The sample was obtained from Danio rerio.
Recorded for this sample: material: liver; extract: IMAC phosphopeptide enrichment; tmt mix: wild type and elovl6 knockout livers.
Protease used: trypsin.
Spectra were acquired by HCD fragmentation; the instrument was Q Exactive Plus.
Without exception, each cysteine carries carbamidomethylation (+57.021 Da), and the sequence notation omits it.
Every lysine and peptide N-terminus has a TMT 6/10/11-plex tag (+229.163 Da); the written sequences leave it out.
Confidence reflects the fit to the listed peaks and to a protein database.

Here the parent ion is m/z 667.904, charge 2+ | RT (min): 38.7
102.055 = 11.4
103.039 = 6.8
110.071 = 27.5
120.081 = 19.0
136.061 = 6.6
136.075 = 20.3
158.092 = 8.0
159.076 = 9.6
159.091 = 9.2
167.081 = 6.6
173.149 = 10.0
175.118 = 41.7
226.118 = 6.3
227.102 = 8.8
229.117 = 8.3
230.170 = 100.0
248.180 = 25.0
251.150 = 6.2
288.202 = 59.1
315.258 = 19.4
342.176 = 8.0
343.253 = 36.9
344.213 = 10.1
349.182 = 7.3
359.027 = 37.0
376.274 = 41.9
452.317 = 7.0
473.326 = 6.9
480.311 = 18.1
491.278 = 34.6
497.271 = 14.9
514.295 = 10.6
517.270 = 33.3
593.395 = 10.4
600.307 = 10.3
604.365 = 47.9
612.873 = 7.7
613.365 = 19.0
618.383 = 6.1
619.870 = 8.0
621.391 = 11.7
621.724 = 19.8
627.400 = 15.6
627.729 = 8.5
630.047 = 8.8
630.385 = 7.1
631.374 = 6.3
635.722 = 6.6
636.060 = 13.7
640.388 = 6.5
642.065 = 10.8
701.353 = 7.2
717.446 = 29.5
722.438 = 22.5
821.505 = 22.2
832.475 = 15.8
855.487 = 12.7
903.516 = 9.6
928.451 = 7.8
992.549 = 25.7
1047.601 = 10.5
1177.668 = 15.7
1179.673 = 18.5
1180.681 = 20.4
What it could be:
  LHLEVPELR	confident, 99%
Modified residues: only the fixed ones; Molecular formula: C58[13C]4H104N15[15N]O16; Calculated mass: 1333.7921 Da; Explained intensity: 43%; Bonds covered: 7 of 8; Source protein: Caveolae-associated protein 1b (cavin1b, A6NA21)
Explained peaks: 102.055 = E immonium, 110.071 = H immonium, 158.092 = y1-NH3, 175.118 = y1, 230.170 = cleaved tag, 288.202 = y2, 315.258 = a1, 343.253 = b1, 452.317 = a2, 480.311 = b2, 497.271 = y4-NH3, 514.295 = y4, 593.395 = b3, 613.365 = y5, 722.438 = b4, 821.505 = b5, 855.487 = y7, 992.549 = y8, 1047.601 = b7